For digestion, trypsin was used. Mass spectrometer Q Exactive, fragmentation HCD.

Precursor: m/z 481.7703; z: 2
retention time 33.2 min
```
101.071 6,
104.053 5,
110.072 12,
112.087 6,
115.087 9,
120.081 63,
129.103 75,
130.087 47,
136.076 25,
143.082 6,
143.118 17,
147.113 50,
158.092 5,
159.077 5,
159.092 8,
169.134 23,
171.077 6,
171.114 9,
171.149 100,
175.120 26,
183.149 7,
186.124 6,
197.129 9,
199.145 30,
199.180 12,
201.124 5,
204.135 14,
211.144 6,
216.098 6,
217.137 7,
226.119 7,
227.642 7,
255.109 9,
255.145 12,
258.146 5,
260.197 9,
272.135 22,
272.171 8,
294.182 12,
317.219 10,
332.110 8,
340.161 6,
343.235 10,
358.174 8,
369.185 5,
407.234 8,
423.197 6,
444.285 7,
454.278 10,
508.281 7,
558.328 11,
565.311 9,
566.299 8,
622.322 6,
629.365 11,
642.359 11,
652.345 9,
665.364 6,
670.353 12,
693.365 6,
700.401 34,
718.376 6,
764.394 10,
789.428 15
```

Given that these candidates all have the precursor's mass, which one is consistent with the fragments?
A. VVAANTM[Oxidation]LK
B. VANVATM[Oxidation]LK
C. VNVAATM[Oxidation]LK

A

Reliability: 99%
Peaks accounted for: {"y(1)": 147.113, "y(2)": 260.197, "y(3)": 407.234, "y(4)": 508.281, "y(5)": 622.322, "y(6)": 693.365, "y(7)": 764.394, "b(2)": 199.145, "y(1)-H2O": 129.103, "y(1)-NH3": 130.087, "y(3)-CH4SO": 343.235, "y(4)-CH4SO": 444.285, "y(5)-CH4SO": 558.328, "y(6)-CH4SO": 629.365, "y(7)-CH4SO": 700.401, "a(2)": 171.149, "AANT internal": 358.174, "M immonium": 104.053}